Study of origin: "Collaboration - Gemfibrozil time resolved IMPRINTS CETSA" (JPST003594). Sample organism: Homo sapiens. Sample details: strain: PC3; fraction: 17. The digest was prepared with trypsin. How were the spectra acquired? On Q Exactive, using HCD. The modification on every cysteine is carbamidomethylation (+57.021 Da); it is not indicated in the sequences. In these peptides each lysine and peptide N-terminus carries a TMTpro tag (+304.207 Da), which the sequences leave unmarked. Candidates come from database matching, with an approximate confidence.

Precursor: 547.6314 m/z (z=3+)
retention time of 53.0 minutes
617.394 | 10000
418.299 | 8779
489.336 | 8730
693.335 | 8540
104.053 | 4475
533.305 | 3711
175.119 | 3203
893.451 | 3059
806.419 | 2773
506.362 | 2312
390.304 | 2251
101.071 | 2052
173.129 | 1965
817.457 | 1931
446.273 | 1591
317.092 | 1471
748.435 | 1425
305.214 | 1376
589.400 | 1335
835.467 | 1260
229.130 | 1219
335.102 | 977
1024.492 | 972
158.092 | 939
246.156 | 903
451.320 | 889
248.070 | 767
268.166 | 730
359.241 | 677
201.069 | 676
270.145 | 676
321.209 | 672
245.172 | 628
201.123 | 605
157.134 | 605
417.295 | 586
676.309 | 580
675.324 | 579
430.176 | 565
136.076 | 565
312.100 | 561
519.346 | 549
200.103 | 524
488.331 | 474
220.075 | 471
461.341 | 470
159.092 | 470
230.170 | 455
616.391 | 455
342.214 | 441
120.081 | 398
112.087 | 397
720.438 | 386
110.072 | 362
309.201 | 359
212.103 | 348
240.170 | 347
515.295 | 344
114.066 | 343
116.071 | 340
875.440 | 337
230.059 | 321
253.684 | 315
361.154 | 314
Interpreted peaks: {"175.119": "y1", "246.156": "y2", "359.241": "y3", "446.273": "y4", "533.305": "y5", "693.335": "y6", "806.419": "y7", "893.451": "y8", "1024.492": "y9", "418.299": "b1", "489.336": "b2", "617.394": "b3", "748.435": "b4", "835.467": "b5", "158.092": "y1-NH3", "229.130": "y2-NH3", "342.214": "y3-NH3", "515.295": "y5-H2O", "675.324": "y6-H2O", "676.309": "y6-NH3", "875.440": "y8-H2O", "817.457": "b5-H2O", "390.304": "a1", "461.341": "a2", "589.400": "a3", "720.438": "a4", "173.129": "internal SI-CO", "200.103": "internal AQ", "201.123": "internal SI", "220.075": "internal CS-CO", "230.059": "internal CS-H2O", "248.070": "internal CS", "317.092": "internal CSS-H2O", "335.102": "internal CSS", "361.154": "internal SIC", "101.071": "immonium Q", "104.053": "immonium M", "112.087": "immonium R-NH3", "305.214": "intact tag"}
Suggested sequence: LAQMSICSSLAR (prob. 0.99)
Mods: only the fixed ones
Elemental formula: C62[13C]7H122N18[15N]2O21S2
Theoretical neutral mass: 1639.8710 Da
Mass error: +0.8 ppm
Cleavages seen: 11 of 11
Taxon: Homo sapiens
Precursor neutral mass: 1639.872 Da